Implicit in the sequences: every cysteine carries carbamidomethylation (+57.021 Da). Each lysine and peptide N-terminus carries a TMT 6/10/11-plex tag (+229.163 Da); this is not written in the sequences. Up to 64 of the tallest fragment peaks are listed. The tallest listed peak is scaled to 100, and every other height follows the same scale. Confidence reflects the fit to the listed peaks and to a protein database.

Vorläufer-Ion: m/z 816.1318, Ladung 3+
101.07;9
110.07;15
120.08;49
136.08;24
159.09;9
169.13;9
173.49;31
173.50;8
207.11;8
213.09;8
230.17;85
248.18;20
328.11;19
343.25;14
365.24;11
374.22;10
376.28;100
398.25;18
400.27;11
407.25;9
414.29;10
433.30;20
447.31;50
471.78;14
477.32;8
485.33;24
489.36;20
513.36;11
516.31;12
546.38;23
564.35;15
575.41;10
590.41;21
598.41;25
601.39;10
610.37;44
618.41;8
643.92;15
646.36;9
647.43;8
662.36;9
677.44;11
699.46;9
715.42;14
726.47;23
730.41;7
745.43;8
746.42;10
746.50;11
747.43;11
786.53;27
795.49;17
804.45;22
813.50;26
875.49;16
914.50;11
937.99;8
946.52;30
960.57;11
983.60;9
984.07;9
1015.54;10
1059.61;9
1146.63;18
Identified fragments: 101.07: Imm-Q, 110.07: Imm-H, 120.08: Imm-F, 136.08: Imm-Y, 230.17: cleaved tag, 343.25: b1+, 374.22: y4++, 376.28: y1+, 414.29: b2+, 447.31: y2+, 485.33: b3+, 598.41: b4+, 610.37: y3+, 726.47: b5+, 730.41: y4-NH3+, 747.43: y4+, 795.49: b6-H2O+, 804.45: y5+, 813.50: b6+, 875.49: y6+, 946.52: y7+, 960.57: b7+, 1059.61: y8+, 1146.63: b9+
Proposed peptides:
#1 IAALQSFADQLIAAGHYAK (99%)
Source protein: Spectrin alpha chain, non-erythrocytic 1 (SPTAN1, A0A0B8RZ36)
Residues: 1481-1499
Precursor neutral mass: 2445.374 Da
Order not shown by the fragments: A8-D9, Q10-L11

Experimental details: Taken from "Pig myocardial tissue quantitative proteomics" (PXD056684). The sample under study is from Sus scrofa domesticus. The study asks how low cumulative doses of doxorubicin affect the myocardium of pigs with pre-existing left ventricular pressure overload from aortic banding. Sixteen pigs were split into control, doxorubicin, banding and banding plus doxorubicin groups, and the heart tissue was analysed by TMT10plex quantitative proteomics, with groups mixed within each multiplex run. Sample details: strain: Large White; material: myocardial tissue. enzyme=trypsin. Precursors were fragmented using HCD; instrument: Orbitrap Fusion.